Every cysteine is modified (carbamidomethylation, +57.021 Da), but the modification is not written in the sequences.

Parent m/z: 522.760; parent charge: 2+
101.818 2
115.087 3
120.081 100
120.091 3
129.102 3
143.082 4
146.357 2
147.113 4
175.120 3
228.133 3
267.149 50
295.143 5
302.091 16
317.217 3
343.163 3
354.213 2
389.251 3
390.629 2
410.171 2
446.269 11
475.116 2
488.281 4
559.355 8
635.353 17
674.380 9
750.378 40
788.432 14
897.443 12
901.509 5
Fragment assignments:
147.113,y1 +K
317.217,y3 +GL
488.281,y5 +GN
635.353,y6 +F
750.378,y7 +D
897.443,y8 +F
295.143,b2 +FF
410.171,b3 +D
129.102,y1-H2O
267.149,a2
120.081,immonium F
Peptide call: FFDFGNGLK
Certainty: near certain
Could also be: none
Modifications: none
Theoretical neutral mass: 1043.5076 Da
Backbone bonds with an ion: 6 of 8
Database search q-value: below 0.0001
Protein match: Aldo/keto reductase (BSQ49_00595, A0A3Q8C8E5)
Position in protein: 4-12
Protein's organism: Liquorilactobacillus hordei
Neutral mass: 1043.505 Da
Stretches of unproven order: G5-N6, G7-L8

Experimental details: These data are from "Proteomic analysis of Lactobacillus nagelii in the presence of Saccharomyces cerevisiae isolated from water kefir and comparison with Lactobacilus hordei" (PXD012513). Cleavage enzyme: trypsin. Run on Q Exactive HF, fragmented with HCD.